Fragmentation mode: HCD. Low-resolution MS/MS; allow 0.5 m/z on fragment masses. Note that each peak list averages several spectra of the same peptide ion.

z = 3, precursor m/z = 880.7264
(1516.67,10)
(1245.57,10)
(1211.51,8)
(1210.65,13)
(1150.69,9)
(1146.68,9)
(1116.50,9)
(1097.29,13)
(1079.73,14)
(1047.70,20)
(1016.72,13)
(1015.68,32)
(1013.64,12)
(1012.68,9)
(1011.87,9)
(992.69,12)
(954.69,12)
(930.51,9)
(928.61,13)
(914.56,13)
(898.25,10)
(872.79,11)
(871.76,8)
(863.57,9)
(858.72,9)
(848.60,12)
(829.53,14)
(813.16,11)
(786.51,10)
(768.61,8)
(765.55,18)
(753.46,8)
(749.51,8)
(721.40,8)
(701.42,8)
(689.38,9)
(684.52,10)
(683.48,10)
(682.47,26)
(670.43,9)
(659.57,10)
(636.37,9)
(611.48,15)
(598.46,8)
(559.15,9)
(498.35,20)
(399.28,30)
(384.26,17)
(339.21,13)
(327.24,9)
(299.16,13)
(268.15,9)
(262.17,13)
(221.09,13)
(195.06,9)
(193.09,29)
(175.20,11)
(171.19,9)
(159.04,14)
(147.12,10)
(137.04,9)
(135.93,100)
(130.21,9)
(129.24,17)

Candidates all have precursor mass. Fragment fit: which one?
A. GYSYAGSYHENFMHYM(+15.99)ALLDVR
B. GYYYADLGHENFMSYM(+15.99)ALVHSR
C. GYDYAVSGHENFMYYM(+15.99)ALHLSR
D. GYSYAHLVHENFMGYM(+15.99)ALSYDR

(B)

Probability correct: 98%
Assigned peaks:
175.20  y1
262.17  y2
399.28  y3
498.35  y4
611.48  y5
682.47  y6
829.53  y7
992.69  y8
1079.73  y9
1210.65  y10
898.25  y15^2
954.69  y16^2
1047.70  y18^2
221.09  b2
384.26  b3
1015.68  b17^2
670.43  y11-H2O^2
135.93  Imm-Y
683.48  y6+i
1211.51  y10+i